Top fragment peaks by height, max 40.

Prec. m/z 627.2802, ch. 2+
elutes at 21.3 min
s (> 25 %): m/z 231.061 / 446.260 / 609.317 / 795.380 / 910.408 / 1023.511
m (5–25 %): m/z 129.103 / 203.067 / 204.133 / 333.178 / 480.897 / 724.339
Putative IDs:
- DDIDADYLEGK (near certain)
PTMs: none | Chemical formula: C53H80N12O23 | Calculated mass: 1252.5459 Da | Mass error: -0.1 ppm | Bonds covered: 8 of 10 | Protein: 4Fe-4S dicluster domain-containing protein (CPZ25_006590, A0A4P9C6H4) | Location: 516-526 | Order not fixed by the main ion series: G10-K11
Peaks accounted for:
129.10  y1-18
203.07  a2
204.13  y2
231.06  b2
333.18  y3
446.26  y4
609.32  y5
724.34  y6
795.38  y7
910.41  y8
1023.51  y9

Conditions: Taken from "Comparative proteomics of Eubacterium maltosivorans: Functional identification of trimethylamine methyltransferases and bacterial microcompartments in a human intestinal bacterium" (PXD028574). Derived from Eubacterium maltosivorans. Sample conditions: material: cells; medium: basal medium with 2.5 g/L peptone and 2.5 g/L yeast extract; treatment: betaine; dose: 20 mM; time: late exponential phase. Peptides were generated by digestion with trypsin. Fragmentation by HCD; spectra measured on Orbitrap Exploris 480.